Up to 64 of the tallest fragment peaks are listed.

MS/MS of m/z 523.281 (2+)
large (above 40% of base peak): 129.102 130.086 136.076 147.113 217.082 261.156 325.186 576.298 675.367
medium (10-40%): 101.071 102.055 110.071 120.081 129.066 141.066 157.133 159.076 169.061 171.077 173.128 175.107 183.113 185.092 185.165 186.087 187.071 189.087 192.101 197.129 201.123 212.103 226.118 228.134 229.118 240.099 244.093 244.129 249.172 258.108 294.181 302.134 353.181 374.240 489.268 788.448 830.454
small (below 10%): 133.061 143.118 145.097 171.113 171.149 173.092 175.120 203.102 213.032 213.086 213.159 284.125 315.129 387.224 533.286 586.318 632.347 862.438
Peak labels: 147.113 (y(1) +K) | 261.156 (y(2) +N) | 374.240 (y(3) +I) | 489.268 (y(4) +D) | 576.298 (y(5) +S) | 675.367 (y(6) +V) | 788.448 (y(7) +L) | 187.071 (b(2) +EG) | 258.108 (b(3) +A) | 129.102 (y(1)-H2O) | 130.086 (y(1)-NH3) | 244.129 (y(2)-NH3) | 169.061 (b(2)-H2O) | 240.099 (b(3)-H2O) | 353.181 (b(4)-H2O) | 102.055 (a(1)) | 159.076 (a(2)) | 101.071 (internal-GA-CO) | 129.066 (internal-GA) | 185.165 (internal-LV-CO) | 201.123 (internal-DI-CO) | 213.159 (internal-LV) | 228.134 (internal-IN) | 229.118 (internal-DI) | 284.125 (internal-VSD-H2O) | 302.134 (internal-VSD)
Rank 1: EGALVSDINK 99%
Molecular formula: C44H76N12O17
Theoretical neutral mass: 1044.5451 Da
Bond coverage: 8 of 9
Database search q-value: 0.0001
Species: Danio rerio
Neutral mass: 1044.547 Da

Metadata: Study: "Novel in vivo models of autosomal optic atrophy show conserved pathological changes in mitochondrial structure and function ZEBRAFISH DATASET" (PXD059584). organism=Danio rerio. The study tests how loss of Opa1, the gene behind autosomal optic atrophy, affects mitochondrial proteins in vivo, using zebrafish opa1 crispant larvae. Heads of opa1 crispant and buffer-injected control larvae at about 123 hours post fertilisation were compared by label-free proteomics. Experimental condition: material: larval heads. Protease: trypsin. The spectra were recorded on Q Exactive. Charge deconvolution was applied to those fragments whose charge was readable.